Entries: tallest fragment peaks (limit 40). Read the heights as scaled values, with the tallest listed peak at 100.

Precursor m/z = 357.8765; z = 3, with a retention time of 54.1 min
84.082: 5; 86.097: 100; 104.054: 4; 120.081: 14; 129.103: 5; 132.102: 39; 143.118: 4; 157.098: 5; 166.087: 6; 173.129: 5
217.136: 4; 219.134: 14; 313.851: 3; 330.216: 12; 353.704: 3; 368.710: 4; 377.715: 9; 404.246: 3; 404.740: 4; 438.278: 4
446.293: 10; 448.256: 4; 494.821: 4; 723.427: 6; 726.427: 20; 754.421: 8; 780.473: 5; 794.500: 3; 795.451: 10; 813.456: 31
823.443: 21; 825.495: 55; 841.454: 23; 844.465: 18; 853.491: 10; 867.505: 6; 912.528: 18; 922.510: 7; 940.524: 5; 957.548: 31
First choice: SPRKDGLVSL
Chance of being right: 0.90
Mods: none
Elemental formula: C46H82N14O15
Calculated mass: 1070.6084 Da
Mass error: -0.7 ppm
Explained intensity: 55%
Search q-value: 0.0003
Protein's organism: Homo sapiens
Stretches of unproven order: S1-L7
What each peak is: 132.102 -> y1+, 219.134 -> y2+, 754.421 -> b7+, 377.715 -> b7++, 853.491 -> b8+, 940.524 -> b9+, 368.710 -> b7-H2O++, 922.510 -> b9-H2O+, 157.098 -> a2+, 726.427 -> a7+, 825.495 -> a8+, 912.528 -> a9+, 84.082 -> immonium K-NH3, 86.097 -> immonium L/I

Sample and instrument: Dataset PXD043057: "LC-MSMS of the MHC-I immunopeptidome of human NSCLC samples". The sample was prepared from Homo sapiens. The experiment did not involve protease digestion of the sample. The instrument used was orbitrap.